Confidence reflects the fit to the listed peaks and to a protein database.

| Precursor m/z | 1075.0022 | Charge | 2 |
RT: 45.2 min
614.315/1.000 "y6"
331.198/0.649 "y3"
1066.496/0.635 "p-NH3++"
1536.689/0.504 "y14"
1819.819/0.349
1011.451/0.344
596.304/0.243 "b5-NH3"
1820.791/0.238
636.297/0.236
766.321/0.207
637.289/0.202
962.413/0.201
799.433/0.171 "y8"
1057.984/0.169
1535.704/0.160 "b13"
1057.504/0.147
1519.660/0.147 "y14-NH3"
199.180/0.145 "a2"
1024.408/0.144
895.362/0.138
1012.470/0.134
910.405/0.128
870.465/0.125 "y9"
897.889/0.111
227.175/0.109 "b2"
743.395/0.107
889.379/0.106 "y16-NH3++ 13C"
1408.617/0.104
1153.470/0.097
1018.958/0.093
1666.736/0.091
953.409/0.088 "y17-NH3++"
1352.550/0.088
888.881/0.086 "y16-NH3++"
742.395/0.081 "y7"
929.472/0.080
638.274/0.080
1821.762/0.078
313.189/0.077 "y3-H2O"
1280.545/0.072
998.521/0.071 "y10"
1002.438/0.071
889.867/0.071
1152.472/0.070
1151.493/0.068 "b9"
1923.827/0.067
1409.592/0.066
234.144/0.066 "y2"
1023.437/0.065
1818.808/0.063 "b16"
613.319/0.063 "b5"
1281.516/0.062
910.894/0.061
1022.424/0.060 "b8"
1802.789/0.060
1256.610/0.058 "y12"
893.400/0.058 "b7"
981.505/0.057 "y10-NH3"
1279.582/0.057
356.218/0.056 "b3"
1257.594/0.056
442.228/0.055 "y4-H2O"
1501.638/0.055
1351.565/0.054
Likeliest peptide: ILEQEEEEEQAGKPGEPSK with a sodium ion in place of a proton (+21.982 Da); the site is not settled (highly likely)
Taxon: Homo sapiens
Neutral mass: 2147.990 Da

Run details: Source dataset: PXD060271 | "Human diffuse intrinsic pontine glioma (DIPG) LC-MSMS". The sample comes from Homo sapiens. Cleavage enzyme: trypsin. Fragmentation was carried out by HCD, with Q Exactive HF as the instrument.